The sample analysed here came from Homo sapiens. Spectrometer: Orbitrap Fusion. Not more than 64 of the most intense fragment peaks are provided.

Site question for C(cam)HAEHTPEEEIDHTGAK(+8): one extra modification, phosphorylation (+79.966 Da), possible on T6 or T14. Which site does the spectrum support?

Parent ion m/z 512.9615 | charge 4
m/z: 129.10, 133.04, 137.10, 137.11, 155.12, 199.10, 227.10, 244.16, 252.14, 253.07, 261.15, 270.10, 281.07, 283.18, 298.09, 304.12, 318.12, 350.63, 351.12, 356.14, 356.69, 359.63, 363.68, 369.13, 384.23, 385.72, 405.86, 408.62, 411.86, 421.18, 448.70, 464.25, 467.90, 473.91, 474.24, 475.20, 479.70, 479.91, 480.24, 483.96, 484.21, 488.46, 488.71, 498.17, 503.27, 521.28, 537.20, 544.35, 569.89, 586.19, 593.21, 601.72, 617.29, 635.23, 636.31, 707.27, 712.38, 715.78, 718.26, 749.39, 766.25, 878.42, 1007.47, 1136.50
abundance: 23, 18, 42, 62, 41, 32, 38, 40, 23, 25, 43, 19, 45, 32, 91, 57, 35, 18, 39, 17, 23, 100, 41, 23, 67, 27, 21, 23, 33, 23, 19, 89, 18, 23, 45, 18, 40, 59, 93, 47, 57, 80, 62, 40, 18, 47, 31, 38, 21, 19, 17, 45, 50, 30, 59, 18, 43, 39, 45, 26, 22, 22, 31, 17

y4 at 384.23, y11++ at 617.29 and y6 at 636.31 will fit T6 but will not fit T14. So it is T6: C(cam)HAEHT(ph)PEEEIDHTGAK(+8).

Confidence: very strong
What each peak is: 155.12 = y1; 283.18 = y3; 384.23 = y4; 521.28 = y5; 261.15 = y5++; 636.31 = y6; 749.39 = y7; 878.42 = y8; 1007.47 = y9; 1136.50 = y10; 617.29 = y11++; 411.86 = y11+++; 298.09 = b2; 369.13 = b3; 498.17 = b4; 635.23 = b5; 318.12 = b5++; 408.62 = b6++; 586.19 = b9++; 137.11 = y1-H2O; 503.27 = y5-H2O; 252.14 = y5-H2O++; 351.12 = b3-H2O; 718.26 = b6-H3PO4; 359.63 = b6-H3PO4++; 537.20 = b9-H3PO4++; 601.72 = b10-H3PO4++; 715.78 = b12-H3PO4++; 133.04 = a1; 270.10 = a2; 488.46 = parent-H3PO4++++; 199.10 = int(PE-CO); 227.10 = int(PE); 356.14 = int(PEE); 475.20 = int(HAEH); 488.71 = parent-H3PO4++++ isotope